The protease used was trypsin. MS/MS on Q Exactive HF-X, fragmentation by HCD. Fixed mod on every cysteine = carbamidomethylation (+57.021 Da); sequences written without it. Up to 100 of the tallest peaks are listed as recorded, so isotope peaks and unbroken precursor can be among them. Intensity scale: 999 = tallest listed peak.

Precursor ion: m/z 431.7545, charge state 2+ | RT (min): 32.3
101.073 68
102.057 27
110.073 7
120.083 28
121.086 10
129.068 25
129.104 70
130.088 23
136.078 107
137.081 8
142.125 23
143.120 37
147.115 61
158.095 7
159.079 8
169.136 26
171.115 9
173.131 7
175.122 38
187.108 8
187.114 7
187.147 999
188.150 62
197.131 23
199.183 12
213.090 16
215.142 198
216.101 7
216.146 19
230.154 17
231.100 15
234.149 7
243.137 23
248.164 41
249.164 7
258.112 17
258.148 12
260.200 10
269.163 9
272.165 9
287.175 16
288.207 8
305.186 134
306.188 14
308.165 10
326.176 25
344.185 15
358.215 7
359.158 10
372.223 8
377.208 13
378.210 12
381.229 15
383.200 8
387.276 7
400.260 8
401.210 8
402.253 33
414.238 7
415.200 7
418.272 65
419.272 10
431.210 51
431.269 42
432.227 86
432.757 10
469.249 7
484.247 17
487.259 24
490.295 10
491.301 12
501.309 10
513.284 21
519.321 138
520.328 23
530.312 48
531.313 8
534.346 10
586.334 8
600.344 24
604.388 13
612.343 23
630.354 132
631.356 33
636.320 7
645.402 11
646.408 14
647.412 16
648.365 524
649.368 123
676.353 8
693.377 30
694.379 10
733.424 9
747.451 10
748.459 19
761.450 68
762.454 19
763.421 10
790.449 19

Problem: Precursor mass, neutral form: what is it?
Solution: That works out to 861.494 Da: (m/z − 1.00728) × 2.

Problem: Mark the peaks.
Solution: imm(E) 102.057, y1-H2O 129.104, y1-NH3 130.088, internal IG-CO 143.120, y1 147.115, internal GT 159.079, internal IG 171.115, a2 187.147, a2 iso1 188.150, b2-H2O 197.131, internal ET-H2O 213.090, b2 215.142, b2 iso1 216.146, y2-H2O 230.154, internal ET 231.100, internal LE 243.137, y2 248.164, y2 iso1 249.164, internal TIG 272.165, y3-H2O 287.175, y3 305.186, y3 iso1 306.188, b3-H2O 326.176, b3 344.185, y7-H2O++ 372.223, y7++ 381.229, y4-H2O 400.260, internal ETIG 401.210, y4 418.272, y4 iso1 419.272, y5-H2O 501.309, y5 519.321, y5 iso1 520.328, y6-H2O 630.354, y6-H2O iso1 631.356, y6 648.365, y6 iso1 649.368, y7 761.450, y7 iso1 762.454

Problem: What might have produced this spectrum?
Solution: TLETIGTK, 0.99
Looks chimeric with: KTQEIYQNIR, 3+, precursor 431.58. Ions: y1 175.122, y2 288.207, b3 358.215, y3 402.253, b4 487.259, y4 530.312, b5 600.344, y5 693.377